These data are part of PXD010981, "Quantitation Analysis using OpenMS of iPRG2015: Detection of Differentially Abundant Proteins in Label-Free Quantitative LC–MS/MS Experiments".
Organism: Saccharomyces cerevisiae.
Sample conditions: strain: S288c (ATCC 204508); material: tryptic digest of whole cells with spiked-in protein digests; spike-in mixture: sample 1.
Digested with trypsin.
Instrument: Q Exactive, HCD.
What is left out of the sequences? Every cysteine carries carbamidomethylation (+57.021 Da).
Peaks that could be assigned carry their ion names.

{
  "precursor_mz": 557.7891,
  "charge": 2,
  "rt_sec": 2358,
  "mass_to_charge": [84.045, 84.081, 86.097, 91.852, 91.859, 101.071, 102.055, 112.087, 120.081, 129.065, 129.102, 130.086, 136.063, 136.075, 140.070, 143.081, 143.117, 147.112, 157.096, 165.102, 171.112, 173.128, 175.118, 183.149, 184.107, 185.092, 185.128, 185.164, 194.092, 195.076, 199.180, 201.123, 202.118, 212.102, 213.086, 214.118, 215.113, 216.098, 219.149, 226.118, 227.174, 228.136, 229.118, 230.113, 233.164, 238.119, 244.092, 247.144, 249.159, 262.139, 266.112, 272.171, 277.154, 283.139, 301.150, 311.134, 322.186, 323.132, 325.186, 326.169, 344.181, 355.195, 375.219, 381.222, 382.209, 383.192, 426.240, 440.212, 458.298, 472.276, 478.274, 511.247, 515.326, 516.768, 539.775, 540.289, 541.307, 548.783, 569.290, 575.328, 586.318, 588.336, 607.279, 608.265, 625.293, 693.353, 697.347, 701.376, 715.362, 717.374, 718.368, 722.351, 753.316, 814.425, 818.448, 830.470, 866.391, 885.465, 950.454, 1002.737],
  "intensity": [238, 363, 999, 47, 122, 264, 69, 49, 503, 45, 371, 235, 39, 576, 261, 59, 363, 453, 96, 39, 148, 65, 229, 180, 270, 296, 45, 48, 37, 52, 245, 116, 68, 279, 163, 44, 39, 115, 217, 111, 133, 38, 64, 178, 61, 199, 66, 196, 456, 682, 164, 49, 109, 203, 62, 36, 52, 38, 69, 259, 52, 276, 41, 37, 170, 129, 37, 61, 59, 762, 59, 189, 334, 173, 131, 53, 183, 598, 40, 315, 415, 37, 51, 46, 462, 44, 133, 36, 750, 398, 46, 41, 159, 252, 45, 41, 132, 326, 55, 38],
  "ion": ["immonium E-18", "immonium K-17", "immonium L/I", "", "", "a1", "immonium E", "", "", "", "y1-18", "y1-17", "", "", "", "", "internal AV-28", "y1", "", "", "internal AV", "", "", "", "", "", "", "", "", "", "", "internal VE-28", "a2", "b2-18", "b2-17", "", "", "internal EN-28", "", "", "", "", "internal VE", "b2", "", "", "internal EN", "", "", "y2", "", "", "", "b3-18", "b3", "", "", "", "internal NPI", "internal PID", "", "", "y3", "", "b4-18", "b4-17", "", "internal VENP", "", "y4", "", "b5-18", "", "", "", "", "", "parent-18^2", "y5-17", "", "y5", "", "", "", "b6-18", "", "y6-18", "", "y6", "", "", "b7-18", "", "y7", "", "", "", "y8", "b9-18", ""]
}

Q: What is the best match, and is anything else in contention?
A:
- QTAVENPIDK (confident)